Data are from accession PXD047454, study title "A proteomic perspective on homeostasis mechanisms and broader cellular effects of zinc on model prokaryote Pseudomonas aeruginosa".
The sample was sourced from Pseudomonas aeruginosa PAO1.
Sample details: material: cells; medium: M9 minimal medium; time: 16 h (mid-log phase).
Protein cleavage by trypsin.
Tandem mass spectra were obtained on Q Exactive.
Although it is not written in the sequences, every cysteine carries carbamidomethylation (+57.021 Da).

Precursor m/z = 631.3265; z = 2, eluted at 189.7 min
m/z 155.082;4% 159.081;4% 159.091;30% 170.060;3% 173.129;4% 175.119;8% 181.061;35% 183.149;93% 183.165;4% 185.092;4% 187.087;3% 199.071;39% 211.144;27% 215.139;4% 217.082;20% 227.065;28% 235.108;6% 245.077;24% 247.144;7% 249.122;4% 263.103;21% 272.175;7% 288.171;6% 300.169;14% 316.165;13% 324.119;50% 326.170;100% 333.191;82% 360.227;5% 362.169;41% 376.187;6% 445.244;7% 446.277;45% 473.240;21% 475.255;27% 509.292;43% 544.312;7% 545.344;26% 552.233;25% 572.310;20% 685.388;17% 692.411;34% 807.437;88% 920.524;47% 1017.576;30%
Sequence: EDPLDFVLWK
Est. probability: 0.99
Calculated mass: 1260.6390 Da; Precursor error: -0.5 ppm; From protein: Cysteine--tRNA ligase (cysS, Q9I2U7); Protein's organism: Pseudomonas aeruginosa; Stretches of unproven order: E1-D2, W9-K10
Identified fragments:
- W immonium, 159.091
- internal PL-CO, 183.149
- internal PL, 211.144
- a2, 217.082
- b2-H2O, 227.065
- internal DF-CO, 235.108
- b2, 245.077
- internal FV, 247.144
- internal DF, 263.103
- internal LW-CO, 272.175
- internal LW, 300.169
- y2-NH3, 316.165
- b3-H2O, 324.119
- internal DPL, 326.170
- y2, 333.191
- internal FVL, 360.227
- internal DFV, 362.169
- internal LDF, 376.187
- y3, 446.277
- internal PLDF, 473.240
- internal LDFV, 475.255
- y8++, 509.292
- y4, 545.344
- b5-H2O, 552.233
- internal PLDFV, 572.310
- internal PLDFVL, 685.388
- y5, 692.411
- y6, 807.437
- y7, 920.524
- y8, 1017.576